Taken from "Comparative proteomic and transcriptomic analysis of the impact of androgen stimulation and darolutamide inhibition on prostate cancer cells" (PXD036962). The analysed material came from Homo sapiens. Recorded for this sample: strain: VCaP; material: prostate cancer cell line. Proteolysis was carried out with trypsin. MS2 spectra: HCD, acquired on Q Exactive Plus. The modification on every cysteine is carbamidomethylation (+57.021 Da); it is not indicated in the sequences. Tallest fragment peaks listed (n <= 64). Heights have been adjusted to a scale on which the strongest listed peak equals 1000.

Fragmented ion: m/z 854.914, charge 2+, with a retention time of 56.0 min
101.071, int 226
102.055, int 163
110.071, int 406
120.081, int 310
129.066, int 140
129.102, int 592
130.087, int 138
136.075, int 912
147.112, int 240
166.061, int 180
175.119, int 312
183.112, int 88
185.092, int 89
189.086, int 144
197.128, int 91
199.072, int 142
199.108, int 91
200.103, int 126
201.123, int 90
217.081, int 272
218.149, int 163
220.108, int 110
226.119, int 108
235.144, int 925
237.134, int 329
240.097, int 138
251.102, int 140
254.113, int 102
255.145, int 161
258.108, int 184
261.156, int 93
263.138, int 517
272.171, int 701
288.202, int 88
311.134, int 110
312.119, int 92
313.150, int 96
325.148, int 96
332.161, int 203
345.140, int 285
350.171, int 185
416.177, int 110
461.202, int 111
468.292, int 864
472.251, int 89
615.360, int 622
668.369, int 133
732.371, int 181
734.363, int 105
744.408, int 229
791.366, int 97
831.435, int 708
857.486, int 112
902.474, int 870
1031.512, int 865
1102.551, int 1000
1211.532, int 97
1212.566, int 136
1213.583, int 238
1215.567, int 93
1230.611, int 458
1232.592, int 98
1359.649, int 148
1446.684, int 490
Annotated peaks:
101.071 Imm-Q
102.055 Imm-E
120.081 Imm-F
136.075 Imm-Y
175.119 y1
189.086 int(SE-CO)
197.128 int(PV)
199.072 int(SE-H2O)
200.103 int(QA)
217.081 int(SE)
235.144 a2
240.097 int(EQ-H2O)
251.102 int(YS)
255.145 y2-NH3
258.108 int(EQ)
263.138 b2
272.171 y2
332.161 b3-H2O
345.140 int(SEQ)
350.171 b3
416.177 int(SEQA)
461.202 b4-H2O
468.292 y4
615.360 y5
744.408 y6
831.435 y7
902.474 y8
1031.512 y9
1102.551 y10
1213.583 y11-NH3
1230.611 y11
1359.649 y12
1446.684 y13
Candidates:
1. VYSEQAEASEFPVPR [near certain, 99%]
Modifications: none; Monoisotopic mass: 1707.8104 Da; Matched intensity: 74%; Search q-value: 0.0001; Precursor neutral mass: 1707.813 Da; Order not fixed by the main ion series: V1-Y2, P12-V13